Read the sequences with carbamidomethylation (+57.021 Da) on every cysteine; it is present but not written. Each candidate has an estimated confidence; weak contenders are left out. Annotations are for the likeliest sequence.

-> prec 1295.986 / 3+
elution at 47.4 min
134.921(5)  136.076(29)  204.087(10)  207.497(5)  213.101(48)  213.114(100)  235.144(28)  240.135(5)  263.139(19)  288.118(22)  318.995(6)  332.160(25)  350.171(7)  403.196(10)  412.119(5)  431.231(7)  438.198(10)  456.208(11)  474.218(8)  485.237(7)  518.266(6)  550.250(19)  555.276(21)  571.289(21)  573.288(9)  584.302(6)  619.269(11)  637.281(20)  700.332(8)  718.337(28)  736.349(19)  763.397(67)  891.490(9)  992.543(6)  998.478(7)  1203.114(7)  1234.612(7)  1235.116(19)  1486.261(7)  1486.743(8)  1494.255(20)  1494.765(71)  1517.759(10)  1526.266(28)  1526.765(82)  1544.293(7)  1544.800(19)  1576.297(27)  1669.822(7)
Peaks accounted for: 763.397 (y6); 891.490 (y7); 992.543 (y8); 1234.612 (y21^2+); 1526.266 (y27^2+); 263.139 (b2); 350.171 (b3); 550.250 (b5); 637.281 (b6); 736.349 (b7); 1494.255 (y27-64^2+); 1517.759 (y27-17^2+); 332.160 (b3-18); 403.196 (b4-18); 619.269 (b6-18); 718.337 (b7-18); 235.144 (a2); 288.118 (int. SAE); 431.231 (int. AIM[+15.9949]V); 485.237 (int. PSTQA); 584.302 (int. PSTQAV); 136.076 (imm Y); 1235.116 (y21^2+ 13C); 1526.765 (y27^2+ 13C)
Peptide call: YVSAESVVPSTQAVTFSPSFHNQAIM[+15.9949]VTKPVQEYK - 0.90
PTMs: oxidation on M26; Monoisotopic mass: 3884.9295 Da; Matched intensity: 54%; Backbone bonds with an ion: 10 of 34; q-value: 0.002; Protein match: A-kinase anchor protein 11 (AKAP11, Q9UKA4); Organism: Homo sapiens; Order taken from the database: Y1-V2, A4-E5, P9-V14, T15-V27, P30-K35

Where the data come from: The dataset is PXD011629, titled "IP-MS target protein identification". Protein digestion was performed with trypsin. Ion dissociation was performed by HCD.